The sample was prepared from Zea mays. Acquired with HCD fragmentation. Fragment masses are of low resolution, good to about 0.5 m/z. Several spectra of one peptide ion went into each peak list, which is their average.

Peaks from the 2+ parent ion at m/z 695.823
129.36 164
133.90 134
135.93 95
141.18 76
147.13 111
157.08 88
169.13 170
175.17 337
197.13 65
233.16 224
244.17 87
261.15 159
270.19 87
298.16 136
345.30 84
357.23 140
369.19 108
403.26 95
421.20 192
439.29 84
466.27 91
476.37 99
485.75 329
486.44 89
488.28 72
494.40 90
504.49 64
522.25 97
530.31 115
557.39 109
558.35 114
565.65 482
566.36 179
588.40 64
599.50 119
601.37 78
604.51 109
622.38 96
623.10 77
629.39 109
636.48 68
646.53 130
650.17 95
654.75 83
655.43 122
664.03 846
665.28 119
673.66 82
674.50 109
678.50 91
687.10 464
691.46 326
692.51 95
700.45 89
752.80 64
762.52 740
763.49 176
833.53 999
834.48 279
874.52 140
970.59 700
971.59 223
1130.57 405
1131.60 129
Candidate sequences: {"M[Oxidation]LC[Carbamidomethyl]HAASQMGIR": "99%"}
PTMs: oxidation on M1 and carbamidomethylation on C3; Calculated monoisotopic mass: 1389.6315 Da; Intensity explained: 63%; Cleavages seen: 10 of 11; Residues whose order the peaks leave open: G10-I11
Marked peaks:
* 157.08 = y1-H2O
* 175.17 = y1
* 233.16 = a2
* 261.15 = b2
* 270.19 = y2-H2O
* 345.30 = y3
* 403.26 = b3-H2O
* 421.20 = b3
* 476.37 = y4
* 485.75 = y9 2+
* 530.31 = a4
* 558.35 = b4
* 565.65 = y10 2+
* 601.37 = a5
* 604.51 = y5
* 622.38 = y11 2+
* 629.39 = b5
* 687.10 = precursor-H2O 2+
* 691.46 = y6
* 692.51 = y6 iso1
* 700.45 = b6
* 762.52 = y7
* 763.49 = y7 iso1
* 833.53 = y8
* 834.48 = y8 iso1
* 970.59 = y9
* 971.59 = y9 iso1
* 1130.57 = y10
* 1131.60 = y10 iso1